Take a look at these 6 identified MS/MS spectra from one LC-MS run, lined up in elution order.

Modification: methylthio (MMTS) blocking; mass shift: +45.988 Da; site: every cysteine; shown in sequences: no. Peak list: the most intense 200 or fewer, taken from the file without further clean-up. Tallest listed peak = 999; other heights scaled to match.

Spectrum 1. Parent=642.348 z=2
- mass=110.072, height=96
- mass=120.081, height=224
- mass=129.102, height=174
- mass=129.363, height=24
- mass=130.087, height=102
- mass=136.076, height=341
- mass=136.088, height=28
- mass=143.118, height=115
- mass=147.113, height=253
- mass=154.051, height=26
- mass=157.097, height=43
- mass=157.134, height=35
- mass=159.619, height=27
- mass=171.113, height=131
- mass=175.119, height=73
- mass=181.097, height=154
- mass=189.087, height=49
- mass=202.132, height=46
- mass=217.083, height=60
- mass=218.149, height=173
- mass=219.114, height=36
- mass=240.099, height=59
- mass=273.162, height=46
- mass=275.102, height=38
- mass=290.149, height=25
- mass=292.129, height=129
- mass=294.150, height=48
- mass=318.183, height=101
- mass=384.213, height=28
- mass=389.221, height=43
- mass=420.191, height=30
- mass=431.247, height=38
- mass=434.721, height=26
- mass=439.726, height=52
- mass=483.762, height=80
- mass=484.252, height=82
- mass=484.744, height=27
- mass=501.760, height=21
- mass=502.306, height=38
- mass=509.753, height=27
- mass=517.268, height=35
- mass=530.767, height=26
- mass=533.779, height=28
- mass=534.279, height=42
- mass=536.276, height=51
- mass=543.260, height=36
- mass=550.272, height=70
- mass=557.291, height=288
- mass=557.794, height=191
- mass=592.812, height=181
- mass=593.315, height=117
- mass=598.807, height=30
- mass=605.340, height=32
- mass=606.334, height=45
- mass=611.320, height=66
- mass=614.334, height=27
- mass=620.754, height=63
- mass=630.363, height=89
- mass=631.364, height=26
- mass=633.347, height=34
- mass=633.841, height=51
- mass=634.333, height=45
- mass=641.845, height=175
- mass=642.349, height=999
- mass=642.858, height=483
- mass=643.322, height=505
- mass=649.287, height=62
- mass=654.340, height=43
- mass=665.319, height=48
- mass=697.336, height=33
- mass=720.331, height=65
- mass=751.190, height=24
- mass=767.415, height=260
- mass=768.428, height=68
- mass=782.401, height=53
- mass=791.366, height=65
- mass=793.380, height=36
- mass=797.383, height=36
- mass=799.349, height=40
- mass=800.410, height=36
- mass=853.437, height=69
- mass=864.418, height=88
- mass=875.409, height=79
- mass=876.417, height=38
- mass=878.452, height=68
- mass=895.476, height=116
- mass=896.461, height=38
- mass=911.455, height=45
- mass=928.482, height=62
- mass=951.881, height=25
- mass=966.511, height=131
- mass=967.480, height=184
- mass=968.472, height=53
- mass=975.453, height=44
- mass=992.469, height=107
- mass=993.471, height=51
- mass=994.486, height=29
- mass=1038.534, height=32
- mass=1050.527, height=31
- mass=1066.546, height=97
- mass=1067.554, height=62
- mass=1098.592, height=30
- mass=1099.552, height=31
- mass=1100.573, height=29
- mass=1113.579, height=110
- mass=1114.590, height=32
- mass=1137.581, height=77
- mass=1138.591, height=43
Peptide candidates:
1) VAFAQHQANVAK - 0.99
Interpreted peaks: 110.072 is imm. H, 120.081 is imm. F, 129.102 is y1-H2O, 130.087 is y1-NH3, 143.118 is a2, 147.113 is y1, 171.113 is b2, 218.149 is y2, 219.114 is internal-AF, 290.149 is internal-AFA, 318.183 is b3, 384.213 is y7²⁺, 389.221 is b4, 439.726 is y8-NH3²⁺, 483.762 is y9²⁺, 502.306 is y5, 517.268 is b5, 533.779 is b10²⁺, 557.291 is y10²⁺, 557.794 is y10²⁺ M+1, 592.812 is y11²⁺, 593.315 is y11²⁺ M+1, 630.363 is y6, 631.364 is y6 M+1, 633.347 is precursor-H2O²⁺, 633.841 is precursor-NH3²⁺, 642.349 is precursor²⁺, 654.340 is b6, 767.415 is y7, 782.401 is b7, 853.437 is b8, 878.452 is y8-NH3, 895.476 is y8, 966.511 is y9, 967.480 is b9, 1066.546 is b10, 1067.554 is b10 M+1, 1113.579 is y10, 1114.590 is y10 M+1, 1137.581 is b11, 1138.591 is b11 M+1

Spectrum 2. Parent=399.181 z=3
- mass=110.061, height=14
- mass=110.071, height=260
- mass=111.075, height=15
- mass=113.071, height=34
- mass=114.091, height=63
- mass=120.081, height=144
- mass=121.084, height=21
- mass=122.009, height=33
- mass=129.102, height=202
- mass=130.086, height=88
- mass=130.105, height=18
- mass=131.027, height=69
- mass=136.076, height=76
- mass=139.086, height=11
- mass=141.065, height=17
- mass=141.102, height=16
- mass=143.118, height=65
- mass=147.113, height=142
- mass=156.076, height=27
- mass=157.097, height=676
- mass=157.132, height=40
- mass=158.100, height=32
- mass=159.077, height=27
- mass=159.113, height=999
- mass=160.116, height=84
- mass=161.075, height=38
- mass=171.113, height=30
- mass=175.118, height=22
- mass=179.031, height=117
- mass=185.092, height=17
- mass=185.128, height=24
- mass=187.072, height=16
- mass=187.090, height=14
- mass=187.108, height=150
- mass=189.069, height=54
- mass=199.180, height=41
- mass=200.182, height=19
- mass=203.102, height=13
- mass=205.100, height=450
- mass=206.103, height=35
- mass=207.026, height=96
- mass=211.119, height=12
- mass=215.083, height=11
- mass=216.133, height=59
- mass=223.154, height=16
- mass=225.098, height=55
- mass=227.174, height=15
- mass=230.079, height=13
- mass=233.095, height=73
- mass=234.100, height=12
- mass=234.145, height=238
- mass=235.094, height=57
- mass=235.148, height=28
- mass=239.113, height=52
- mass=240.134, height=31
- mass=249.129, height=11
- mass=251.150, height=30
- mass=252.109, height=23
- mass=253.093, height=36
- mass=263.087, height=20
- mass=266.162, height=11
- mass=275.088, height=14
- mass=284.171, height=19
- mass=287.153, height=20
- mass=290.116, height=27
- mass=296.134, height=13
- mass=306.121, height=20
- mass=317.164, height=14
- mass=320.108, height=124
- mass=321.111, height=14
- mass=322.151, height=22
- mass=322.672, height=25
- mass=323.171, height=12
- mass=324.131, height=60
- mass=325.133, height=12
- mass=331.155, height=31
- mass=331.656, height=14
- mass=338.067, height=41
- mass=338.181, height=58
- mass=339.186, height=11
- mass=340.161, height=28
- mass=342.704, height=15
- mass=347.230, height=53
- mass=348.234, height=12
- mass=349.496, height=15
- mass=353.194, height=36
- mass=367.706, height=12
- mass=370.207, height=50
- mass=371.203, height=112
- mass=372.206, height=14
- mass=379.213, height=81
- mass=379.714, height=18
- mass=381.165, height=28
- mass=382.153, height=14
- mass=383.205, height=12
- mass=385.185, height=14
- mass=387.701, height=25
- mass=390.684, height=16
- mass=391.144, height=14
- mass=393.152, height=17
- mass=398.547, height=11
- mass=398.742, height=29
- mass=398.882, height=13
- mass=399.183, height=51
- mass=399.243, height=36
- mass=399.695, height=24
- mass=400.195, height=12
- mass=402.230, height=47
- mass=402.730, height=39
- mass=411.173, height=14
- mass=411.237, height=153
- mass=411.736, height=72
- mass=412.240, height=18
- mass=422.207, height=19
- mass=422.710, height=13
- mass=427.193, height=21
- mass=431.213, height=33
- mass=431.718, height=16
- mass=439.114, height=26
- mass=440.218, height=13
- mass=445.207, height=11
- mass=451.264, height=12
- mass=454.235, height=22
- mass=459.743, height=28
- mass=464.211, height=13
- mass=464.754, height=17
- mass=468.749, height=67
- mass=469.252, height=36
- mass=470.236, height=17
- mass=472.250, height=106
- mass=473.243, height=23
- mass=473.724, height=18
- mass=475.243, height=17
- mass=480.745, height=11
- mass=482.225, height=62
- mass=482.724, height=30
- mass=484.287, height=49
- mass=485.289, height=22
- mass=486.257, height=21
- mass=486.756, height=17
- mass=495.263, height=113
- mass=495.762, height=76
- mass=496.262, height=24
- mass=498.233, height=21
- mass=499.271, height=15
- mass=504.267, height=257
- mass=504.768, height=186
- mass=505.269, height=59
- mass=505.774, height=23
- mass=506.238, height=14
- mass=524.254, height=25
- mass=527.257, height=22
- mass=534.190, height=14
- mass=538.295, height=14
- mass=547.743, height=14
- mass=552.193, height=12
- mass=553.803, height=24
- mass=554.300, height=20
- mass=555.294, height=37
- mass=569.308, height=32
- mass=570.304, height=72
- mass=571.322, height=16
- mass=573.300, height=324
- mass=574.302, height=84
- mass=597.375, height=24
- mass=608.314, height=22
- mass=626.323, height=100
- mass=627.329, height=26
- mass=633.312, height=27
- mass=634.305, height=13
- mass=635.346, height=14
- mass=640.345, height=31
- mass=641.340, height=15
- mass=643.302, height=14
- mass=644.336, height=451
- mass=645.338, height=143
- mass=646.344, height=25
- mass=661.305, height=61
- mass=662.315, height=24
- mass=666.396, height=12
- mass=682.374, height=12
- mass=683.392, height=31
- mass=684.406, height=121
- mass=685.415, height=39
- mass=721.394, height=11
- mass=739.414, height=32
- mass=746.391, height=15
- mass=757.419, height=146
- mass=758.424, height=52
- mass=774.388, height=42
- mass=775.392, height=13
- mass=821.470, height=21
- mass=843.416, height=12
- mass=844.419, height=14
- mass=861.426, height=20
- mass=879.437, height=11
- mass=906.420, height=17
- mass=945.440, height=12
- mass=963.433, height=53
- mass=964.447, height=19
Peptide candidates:
1) TMGCLATTHSK - 0.99
Interpreted peaks: 110.071 is imm. H, 111.075 is imm. H M+1, 129.102 is y1-H2O, 130.086 is y1-NH3, 130.105 is y1-H2O M+1, 147.113 is y1, 205.100 is a2, 206.103 is a2 M+1, 215.083 is b2-H2O, 216.133 is y2-H2O, 233.095 is b2, 234.100 is b2 M+1, 234.145 is y2, 235.148 is y2 M+1, 287.153 is y5²⁺, 290.116 is b3, 320.108 is internal-GCL, 321.111 is internal-GCL M+1, 322.151 is internal-TTH-H2O, 322.672 is y6²⁺, 323.171 is y6²⁺ M+1, 338.067 is internal-MGC, 340.161 is internal-TTH, 353.194 is y3-H2O, 370.207 is y7-H2O²⁺, 371.203 is y3, 372.206 is y3 M+1, 379.213 is y7²⁺, 379.714 is y7²⁺ M+1, 391.144 is internal-GCLA, 399.183 is precursor³⁺, 427.193 is internal-TTHS, 439.114 is b4, 472.250 is y4, 482.225 is y9²⁺, 482.724 is y9²⁺ M+1, 534.190 is b5-H2O, 547.743 is y10²⁺, 552.193 is b5, 555.294 is y5-H2O, 573.300 is y5, 574.302 is y5 M+1, 626.323 is y6-H2O, 627.329 is y6-H2O M+1, 644.336 is y6, 645.338 is y6 M+1, 646.344 is y6 M+2, 739.414 is y7-H2O, 757.419 is y7, 758.424 is y7 M+1, 906.420 is y8, 963.433 is y9

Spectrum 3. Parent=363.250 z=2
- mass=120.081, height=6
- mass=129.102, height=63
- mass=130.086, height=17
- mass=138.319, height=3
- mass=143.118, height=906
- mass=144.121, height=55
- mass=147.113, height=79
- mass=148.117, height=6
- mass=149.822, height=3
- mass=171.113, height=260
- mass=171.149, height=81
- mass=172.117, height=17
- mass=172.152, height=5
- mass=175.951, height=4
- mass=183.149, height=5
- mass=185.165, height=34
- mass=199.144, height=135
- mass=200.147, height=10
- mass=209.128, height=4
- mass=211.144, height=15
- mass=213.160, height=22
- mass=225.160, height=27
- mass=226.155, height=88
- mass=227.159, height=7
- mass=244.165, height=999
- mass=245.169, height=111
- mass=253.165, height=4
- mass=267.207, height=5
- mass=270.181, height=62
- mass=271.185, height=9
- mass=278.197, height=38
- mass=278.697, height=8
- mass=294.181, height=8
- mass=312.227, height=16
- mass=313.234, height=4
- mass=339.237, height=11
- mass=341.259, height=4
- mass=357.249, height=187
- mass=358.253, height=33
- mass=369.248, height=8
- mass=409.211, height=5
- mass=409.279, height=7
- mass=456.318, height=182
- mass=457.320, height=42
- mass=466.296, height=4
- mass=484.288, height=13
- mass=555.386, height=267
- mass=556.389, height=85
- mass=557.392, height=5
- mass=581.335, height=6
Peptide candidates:
1) GLVVIPK - 0.98
Interpreted peaks: 129.102 is y1-H2O, 130.086 is y1-NH3, 143.118 is a2, 144.121 is a2 M+1, 147.113 is y1, 148.117 is y1 M+1, 171.113 is b2, 171.149 is internal-VV-CO, 172.117 is b2 M+1, 172.152 is internal-VV-CO M+1, 183.149 is internal-IP-CO, 185.165 is internal-LV-CO, 199.144 is internal-VV, 200.147 is internal-VV M+1, 211.144 is internal-IP, 213.160 is internal-LV, 226.155 is y2-H2O, 227.159 is y2-H2O M+1, 244.165 is y2, 245.169 is y2 M+1, 270.181 is b3, 271.185 is b3 M+1, 278.197 is y5²⁺, 278.697 is y5²⁺ M+1, 312.227 is internal-LVV, 339.237 is y3-H2O, 357.249 is y3, 358.253 is y3 M+1, 369.248 is b4, 409.279 is internal-VVIP, 456.318 is y4, 457.320 is y4 M+1, 555.386 is y5, 556.389 is y5 M+1, 557.392 is y5 M+2

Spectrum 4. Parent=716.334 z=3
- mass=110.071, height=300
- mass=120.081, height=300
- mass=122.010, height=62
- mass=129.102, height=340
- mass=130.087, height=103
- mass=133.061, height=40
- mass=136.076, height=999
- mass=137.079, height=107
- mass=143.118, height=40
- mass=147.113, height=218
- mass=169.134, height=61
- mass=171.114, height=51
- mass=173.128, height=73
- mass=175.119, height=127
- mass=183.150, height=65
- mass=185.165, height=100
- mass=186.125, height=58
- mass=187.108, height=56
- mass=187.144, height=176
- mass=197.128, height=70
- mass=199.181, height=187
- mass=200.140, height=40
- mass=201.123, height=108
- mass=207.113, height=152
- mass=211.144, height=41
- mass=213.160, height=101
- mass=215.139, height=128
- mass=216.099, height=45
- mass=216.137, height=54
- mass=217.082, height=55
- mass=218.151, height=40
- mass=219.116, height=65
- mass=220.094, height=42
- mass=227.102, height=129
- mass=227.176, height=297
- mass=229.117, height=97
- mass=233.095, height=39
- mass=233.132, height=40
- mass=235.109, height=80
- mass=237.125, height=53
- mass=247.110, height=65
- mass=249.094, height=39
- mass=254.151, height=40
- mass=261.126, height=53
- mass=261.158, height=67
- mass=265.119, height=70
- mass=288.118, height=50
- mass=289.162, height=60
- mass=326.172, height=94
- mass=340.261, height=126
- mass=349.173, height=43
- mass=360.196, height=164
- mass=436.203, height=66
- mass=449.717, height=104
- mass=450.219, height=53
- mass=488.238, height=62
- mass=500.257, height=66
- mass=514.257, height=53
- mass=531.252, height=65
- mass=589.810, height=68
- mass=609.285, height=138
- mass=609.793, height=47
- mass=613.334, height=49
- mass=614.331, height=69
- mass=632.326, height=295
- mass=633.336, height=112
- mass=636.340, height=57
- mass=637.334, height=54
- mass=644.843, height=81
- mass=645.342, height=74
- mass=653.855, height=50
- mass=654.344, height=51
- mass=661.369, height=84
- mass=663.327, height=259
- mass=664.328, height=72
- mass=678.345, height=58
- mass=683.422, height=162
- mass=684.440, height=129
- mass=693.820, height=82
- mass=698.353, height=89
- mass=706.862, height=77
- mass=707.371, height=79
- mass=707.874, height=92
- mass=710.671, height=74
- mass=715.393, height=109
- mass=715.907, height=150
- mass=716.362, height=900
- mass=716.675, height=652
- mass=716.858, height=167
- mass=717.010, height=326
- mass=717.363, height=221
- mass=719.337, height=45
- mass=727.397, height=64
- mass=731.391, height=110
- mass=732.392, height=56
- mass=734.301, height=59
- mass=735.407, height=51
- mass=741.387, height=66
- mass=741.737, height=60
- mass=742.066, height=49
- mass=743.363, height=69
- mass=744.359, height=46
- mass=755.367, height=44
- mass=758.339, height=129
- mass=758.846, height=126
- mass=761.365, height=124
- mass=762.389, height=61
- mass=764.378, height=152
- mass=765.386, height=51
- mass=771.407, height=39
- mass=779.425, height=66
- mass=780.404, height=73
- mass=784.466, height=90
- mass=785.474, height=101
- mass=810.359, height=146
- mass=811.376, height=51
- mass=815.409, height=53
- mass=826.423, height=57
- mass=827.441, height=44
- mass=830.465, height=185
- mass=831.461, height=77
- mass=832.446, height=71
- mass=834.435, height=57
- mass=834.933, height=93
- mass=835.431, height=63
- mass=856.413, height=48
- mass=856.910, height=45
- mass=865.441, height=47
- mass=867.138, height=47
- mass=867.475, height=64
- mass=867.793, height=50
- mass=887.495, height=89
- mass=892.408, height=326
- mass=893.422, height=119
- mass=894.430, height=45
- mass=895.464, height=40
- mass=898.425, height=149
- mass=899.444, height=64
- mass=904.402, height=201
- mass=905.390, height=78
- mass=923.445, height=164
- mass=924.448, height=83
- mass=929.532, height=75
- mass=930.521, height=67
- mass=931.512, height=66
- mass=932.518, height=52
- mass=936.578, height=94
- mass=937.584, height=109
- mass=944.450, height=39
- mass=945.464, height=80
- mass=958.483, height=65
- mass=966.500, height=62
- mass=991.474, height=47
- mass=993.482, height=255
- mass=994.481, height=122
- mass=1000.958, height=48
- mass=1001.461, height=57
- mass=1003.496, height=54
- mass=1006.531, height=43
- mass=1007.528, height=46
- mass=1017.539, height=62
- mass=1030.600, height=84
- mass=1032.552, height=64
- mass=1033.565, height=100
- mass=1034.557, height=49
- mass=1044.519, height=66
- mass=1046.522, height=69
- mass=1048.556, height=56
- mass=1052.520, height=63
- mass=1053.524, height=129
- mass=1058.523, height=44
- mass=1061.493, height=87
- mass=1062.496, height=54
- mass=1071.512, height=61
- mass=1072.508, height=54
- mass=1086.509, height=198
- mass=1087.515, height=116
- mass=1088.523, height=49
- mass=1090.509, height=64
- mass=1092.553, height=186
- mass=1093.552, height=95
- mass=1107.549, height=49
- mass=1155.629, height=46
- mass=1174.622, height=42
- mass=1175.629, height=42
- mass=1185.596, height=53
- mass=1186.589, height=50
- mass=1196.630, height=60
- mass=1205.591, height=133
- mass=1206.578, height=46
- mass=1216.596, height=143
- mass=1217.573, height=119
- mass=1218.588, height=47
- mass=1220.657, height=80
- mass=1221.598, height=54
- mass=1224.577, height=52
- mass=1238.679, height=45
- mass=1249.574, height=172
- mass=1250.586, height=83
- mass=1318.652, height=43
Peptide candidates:
1) RYDLLCLYYHEPVSSDK - 0.99
Interpreted peaks: 110.071 is imm. H, 129.102 is y1-H2O, 130.087 is y1-NH3, 136.076 is imm. Y, 137.079 is imm. Y M+1, 147.113 is y1, 326.172 is internal-EPV, 349.173 is y3, 436.203 is y4, 449.717 is y8²⁺, 450.219 is y8²⁺ M+1, 531.252 is y9²⁺, 632.326 is y6, 661.369 is b5, 693.820 is b10²⁺, 710.671 is precursor-NH3³⁺, 743.363 is y7-H2O, 758.339 is b11²⁺, 758.846 is b11²⁺ M+1, 761.365 is y7, 810.359 is b6, 856.413 is b13²⁺, 856.910 is b13²⁺ M+1, 898.425 is y8, 923.445 is b7, 924.448 is b7 M+1, 1000.958 is b16²⁺, 1001.461 is b16²⁺ M+1, 1058.523 is a8, 1061.493 is y9, 1062.496 is y9 M+1, 1086.509 is b8, 1087.515 is b8 M+1, 1088.523 is b8 M+2, 1249.574 is b9, 1250.586 is b9 M+1

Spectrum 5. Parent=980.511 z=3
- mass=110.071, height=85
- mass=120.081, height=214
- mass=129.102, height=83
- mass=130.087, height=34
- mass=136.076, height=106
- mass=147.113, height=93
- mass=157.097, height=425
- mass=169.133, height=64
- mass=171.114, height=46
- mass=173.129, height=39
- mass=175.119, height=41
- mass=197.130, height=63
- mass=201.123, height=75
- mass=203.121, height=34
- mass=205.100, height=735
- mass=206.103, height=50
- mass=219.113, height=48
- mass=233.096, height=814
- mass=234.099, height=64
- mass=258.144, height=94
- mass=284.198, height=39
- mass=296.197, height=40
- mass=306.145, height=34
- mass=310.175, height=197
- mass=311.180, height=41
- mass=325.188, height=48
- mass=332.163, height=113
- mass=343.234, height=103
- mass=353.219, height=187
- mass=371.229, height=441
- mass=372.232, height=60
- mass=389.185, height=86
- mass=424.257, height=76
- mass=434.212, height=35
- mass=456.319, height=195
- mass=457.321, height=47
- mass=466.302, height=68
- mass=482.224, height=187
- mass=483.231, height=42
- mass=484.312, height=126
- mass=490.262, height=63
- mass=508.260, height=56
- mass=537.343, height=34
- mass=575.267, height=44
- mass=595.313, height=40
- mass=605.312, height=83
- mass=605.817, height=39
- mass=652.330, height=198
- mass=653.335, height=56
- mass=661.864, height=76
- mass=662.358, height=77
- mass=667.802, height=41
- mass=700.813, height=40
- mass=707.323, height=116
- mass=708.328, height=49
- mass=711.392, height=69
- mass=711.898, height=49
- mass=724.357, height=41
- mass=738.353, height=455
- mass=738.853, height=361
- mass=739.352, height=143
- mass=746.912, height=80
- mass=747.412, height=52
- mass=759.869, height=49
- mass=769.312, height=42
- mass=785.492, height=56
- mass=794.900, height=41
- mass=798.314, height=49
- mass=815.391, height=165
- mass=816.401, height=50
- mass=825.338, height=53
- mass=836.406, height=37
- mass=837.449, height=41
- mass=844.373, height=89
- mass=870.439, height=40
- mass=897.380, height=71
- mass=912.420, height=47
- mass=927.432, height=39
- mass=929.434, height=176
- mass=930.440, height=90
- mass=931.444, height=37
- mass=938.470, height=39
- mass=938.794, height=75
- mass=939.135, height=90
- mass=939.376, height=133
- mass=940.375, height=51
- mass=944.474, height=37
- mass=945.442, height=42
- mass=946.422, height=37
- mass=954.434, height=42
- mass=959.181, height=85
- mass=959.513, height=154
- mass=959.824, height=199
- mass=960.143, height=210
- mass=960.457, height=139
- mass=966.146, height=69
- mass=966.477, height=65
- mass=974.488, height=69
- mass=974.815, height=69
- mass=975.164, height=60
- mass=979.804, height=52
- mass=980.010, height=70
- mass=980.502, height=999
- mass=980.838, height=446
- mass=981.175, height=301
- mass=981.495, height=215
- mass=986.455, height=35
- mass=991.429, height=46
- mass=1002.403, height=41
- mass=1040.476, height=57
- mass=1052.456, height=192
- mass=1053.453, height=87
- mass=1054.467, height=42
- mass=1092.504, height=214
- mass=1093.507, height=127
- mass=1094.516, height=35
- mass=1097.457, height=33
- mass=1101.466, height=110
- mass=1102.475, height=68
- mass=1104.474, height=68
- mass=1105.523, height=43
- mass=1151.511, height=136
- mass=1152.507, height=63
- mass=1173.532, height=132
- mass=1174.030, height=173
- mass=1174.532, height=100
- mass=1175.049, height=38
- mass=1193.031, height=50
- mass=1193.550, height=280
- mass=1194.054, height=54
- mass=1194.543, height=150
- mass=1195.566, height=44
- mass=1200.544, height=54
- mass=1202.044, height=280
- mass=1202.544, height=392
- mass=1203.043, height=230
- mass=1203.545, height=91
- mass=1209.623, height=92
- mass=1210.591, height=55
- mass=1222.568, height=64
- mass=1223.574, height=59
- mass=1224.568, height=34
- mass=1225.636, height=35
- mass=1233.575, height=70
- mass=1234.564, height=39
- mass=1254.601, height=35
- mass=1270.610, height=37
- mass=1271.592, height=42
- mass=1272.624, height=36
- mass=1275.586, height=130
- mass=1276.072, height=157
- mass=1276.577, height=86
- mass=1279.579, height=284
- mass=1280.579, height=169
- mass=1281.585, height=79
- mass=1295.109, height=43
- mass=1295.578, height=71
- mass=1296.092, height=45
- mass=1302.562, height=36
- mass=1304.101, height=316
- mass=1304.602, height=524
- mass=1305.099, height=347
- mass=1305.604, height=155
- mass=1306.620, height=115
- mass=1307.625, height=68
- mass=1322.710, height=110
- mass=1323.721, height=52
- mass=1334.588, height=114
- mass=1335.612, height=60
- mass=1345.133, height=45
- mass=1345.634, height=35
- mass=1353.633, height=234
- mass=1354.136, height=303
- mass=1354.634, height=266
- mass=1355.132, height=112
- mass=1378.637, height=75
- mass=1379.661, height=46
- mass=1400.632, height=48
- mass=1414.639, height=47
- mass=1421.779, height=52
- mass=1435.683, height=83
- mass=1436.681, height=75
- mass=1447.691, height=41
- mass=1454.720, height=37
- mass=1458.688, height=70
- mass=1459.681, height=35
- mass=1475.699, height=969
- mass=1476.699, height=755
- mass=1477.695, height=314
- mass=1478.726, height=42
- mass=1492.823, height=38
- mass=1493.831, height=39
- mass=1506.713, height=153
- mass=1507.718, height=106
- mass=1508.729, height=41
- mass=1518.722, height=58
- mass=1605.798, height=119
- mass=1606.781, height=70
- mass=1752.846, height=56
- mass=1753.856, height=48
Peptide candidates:
1) AFLTGPHISVADLVAITELM[+15.9949]HPVSAGCK - 0.90
Interpreted peaks: 110.071 is imm. H, 120.081 is imm. F, 129.102 is y1-H2O, 130.087 is y1-NH3, 147.113 is y1, 219.113 is b2, 490.262 is b5, 605.312 is b12²⁺, 605.817 is b12²⁺ M+1, 661.864 is b13²⁺, 667.802 is y12²⁺, 707.323 is y7, 708.328 is y7 M+1, 711.392 is b14²⁺, 711.898 is b14²⁺ M+1, 746.912 is b15²⁺, 747.412 is b15²⁺ M+1, 759.869 is y14²⁺, 837.449 is b8, 844.373 is y8, 974.488 is precursor-H2O³⁺, 974.815 is precursor-H2O³⁺ M+1, 980.502 is precursor³⁺, 980.838 is precursor³⁺ M+1, 981.175 is precursor³⁺ M+2, 991.429 is y9, 1209.623 is b12, 1322.710 is b13, 1323.721 is b13 M+1, 1334.588 is y12, 1421.779 is b14, 1447.691 is y13, 1454.720 is y14-CH4SO, 1492.823 is b15, 1493.831 is b15 M+1, 1518.722 is y14

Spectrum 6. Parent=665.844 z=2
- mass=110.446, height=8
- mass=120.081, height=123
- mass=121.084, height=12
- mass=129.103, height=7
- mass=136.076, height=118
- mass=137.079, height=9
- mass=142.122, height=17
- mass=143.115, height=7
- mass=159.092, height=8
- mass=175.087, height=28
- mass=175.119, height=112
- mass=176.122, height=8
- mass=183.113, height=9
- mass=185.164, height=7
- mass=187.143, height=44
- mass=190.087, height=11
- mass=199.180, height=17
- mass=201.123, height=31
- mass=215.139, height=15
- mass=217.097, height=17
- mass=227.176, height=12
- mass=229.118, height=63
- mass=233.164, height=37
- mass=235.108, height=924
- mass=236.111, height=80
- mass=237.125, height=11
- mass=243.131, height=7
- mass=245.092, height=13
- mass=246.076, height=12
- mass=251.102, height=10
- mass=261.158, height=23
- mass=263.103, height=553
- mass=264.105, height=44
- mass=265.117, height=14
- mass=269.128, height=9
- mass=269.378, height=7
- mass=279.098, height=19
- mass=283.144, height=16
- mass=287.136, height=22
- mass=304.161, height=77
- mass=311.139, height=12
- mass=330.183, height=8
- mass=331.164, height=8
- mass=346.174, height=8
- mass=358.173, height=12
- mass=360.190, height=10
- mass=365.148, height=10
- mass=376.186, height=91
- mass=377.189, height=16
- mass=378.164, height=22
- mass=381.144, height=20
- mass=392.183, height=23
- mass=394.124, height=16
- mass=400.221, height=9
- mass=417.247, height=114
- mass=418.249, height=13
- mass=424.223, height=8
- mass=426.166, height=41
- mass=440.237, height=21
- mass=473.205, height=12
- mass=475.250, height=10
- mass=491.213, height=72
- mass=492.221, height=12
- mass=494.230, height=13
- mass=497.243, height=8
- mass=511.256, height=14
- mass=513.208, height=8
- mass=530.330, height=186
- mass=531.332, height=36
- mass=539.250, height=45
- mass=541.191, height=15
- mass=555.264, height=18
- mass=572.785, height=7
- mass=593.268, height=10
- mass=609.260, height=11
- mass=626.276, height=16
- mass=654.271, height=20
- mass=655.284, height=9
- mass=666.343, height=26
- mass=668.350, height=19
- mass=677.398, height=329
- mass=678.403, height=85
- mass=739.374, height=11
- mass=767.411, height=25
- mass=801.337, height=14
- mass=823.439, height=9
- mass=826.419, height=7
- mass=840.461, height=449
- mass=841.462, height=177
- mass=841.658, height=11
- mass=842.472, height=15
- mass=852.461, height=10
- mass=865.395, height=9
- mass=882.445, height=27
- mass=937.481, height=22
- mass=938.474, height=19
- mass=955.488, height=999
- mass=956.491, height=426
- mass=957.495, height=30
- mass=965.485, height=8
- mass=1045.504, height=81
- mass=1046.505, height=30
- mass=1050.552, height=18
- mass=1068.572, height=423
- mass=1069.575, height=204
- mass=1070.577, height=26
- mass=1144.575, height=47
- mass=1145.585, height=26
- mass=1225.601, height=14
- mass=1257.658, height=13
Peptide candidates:
1) DFIDYFLIER - 0.99
Interpreted peaks: 120.081 is imm. F, 121.084 is imm. F M+1, 136.076 is imm. Y, 137.079 is imm. Y M+1, 175.119 is y1, 176.122 is y1 M+1, 199.180 is internal-LI-CO, 201.123 is internal-ID-CO, 227.176 is internal-LI, 229.118 is internal-ID, 233.164 is internal-FI-CO, 235.108 is a2, 236.111 is a2 M+1, 245.092 is b2-H2O, 251.102 is internal-DY-CO, 261.158 is internal-FI, 263.103 is b2, 264.105 is b2 M+1, 279.098 is internal-DY, 283.144 is internal-YF-CO, 287.136 is y2-NH3, 304.161 is y2, 311.139 is internal-YF, 358.173 is b3-H2O, 376.186 is b3, 377.189 is b3 M+1, 392.183 is internal-IDY, 400.221 is y3-NH3, 417.247 is y3, 418.249 is y3 M+1, 424.223 is internal-YFL, 426.166 is internal-DYF, 473.205 is b4-H2O, 491.213 is b4, 492.221 is b4 M+1, 530.330 is y4, 531.332 is y4 M+1, 539.250 is internal-FIDY, 654.271 is b5, 677.398 is y5, 678.403 is y5 M+1, 801.337 is b6, 823.439 is y6-NH3, 840.461 is y6, 841.462 is y6 M+1, 842.472 is y6 M+2, 937.481 is y7-H2O, 955.488 is y7, 956.491 is y7 M+1, 957.495 is y7 M+2, 1050.552 is y8-H2O, 1068.572 is y8, 1069.575 is y8 M+1, 1070.577 is y8 M+2

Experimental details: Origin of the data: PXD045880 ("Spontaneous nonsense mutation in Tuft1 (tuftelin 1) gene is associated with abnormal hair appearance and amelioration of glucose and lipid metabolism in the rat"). This sample is of Rattus norvegicus origin. Sample conditions: strain: BXH6 recombinant inbred; material: liver; genotype: Tuft1 nonsense mutant. The sample was digested using trypsin. Spectra from Orbitrap Exploris 480, fragmentation method HCD.